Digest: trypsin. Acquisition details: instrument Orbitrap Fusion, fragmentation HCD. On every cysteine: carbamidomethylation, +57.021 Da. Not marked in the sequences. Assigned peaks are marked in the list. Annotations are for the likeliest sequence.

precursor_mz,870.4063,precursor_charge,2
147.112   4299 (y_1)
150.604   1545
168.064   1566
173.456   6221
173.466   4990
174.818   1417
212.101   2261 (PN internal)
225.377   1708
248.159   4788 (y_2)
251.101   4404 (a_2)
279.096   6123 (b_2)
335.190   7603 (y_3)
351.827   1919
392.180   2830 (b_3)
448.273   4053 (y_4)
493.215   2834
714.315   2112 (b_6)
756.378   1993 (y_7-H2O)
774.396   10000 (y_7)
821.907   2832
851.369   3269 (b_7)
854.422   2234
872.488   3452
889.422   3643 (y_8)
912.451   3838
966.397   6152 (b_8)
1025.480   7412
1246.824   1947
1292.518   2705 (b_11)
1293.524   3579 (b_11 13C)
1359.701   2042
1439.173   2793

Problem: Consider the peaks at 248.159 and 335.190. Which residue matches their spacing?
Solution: Gap 87.031: serine (S), residue mass 87.032.

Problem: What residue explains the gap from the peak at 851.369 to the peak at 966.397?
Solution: Taking the difference yields 115.028, in agreement with aspartate (D), residue mass 115.027.

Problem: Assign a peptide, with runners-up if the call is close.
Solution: DYIANHHDPNDISTK (confident)